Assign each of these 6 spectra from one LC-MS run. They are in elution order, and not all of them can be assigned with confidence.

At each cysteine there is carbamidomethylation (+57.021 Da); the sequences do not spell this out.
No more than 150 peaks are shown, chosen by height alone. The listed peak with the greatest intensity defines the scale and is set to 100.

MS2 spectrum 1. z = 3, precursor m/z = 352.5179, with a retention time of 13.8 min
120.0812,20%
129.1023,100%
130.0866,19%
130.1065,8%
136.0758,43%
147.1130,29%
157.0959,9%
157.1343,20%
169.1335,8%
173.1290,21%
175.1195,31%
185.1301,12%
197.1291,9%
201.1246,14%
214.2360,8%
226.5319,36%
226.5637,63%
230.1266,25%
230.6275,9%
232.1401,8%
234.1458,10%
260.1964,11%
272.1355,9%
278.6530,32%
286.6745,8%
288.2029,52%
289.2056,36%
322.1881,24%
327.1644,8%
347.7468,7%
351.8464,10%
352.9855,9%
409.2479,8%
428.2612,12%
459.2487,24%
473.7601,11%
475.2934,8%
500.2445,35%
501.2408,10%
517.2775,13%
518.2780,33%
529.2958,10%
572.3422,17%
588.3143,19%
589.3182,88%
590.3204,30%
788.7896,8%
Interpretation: LDRDPHFR, more likely than not, 70%
Peak identities: 120.08 immonium F, 175.12 y1, 201.12 a2, 230.13 y3++, 230.63 y3++ 13C, 278.65 y4++, 322.19 y2, 327.16 y5-H2O++, 459.25 y3, 500.24 b4

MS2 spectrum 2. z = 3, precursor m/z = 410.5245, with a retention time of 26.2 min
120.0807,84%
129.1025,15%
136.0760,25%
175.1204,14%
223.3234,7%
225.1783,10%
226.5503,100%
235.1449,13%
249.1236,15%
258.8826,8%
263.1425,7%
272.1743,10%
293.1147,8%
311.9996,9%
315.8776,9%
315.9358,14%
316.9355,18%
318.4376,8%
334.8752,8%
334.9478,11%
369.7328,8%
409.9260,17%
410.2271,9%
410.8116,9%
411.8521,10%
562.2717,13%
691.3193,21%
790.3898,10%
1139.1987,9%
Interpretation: FEYVESHYR, highly likely, 85%
Mods: none
Mass error: +0.3 ppm
Intensity explained: 36%
From protein: Aminopeptidase (FOMPIDRAFT_1169421, S8DMV1)
Location: 227-235
Peak identities: 120.08 immonium F, 136.08 immonium Y, 175.12 y1, 249.12 a2, 562.27 y4, 691.32 y5, 790.39 y6

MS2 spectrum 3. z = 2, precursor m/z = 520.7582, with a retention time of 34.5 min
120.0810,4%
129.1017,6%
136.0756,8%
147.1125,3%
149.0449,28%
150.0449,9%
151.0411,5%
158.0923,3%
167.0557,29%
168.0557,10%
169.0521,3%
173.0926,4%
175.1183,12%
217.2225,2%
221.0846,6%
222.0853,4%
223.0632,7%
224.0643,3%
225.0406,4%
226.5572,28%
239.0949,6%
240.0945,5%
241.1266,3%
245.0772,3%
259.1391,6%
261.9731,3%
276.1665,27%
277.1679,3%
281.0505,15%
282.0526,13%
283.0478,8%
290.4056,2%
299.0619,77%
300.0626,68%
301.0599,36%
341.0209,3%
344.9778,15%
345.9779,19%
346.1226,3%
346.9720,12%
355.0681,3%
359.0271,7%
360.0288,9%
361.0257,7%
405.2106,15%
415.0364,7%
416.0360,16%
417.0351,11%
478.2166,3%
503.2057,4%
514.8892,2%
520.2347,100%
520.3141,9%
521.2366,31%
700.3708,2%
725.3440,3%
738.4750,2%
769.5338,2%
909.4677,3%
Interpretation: none found

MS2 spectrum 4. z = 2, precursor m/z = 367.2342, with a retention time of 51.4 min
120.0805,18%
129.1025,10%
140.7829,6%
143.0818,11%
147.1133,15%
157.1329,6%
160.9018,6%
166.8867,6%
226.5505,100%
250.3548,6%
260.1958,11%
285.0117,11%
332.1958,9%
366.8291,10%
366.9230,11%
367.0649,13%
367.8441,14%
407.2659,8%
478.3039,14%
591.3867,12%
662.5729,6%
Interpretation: AALAFLK, highly likely, 95%
Mods: none
Mass error: +0.6 ppm
Intensity explained: 36%
From protein: PCI domain-containing protein (FOMPIDRAFT_1025401, S8DZ00)
Location: 193-199
Peak identities: 120.08 immonium F, 129.10 y1-H2O, 143.08 b2, 147.11 y1, 260.20 y2, 332.20 int(LAF), 407.27 y3, 478.30 y4, 591.39 y5

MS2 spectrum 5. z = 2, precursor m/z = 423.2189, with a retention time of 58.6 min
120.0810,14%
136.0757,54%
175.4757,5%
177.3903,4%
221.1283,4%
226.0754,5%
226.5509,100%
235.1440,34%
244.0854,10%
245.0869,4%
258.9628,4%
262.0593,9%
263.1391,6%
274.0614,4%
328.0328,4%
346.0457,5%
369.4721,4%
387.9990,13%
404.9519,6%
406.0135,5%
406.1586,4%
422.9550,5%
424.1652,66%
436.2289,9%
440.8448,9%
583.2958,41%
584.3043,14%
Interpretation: YVFGFGR, less likely, 30%
Peak identities: 120.08 immonium F, 136.08 immonium Y, 235.14 a2, 263.14 b2, 436.23 y4, 583.30 y5, 584.30 y5 13C

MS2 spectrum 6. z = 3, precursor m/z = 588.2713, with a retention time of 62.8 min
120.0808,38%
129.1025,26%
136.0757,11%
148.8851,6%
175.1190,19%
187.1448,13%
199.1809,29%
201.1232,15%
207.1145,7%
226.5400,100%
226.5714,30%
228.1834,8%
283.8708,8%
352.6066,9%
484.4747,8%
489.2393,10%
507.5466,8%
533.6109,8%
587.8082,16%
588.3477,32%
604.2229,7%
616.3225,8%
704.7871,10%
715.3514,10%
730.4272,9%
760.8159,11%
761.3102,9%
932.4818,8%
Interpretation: unknown

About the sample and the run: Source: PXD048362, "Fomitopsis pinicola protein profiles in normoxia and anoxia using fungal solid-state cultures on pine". Species sampled: Fomitopsis pinicola. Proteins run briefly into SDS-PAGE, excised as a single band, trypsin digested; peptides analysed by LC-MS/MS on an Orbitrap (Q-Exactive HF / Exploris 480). Digestion protease: trypsin. The mass spectrometer was Orbitrap Exploris 480.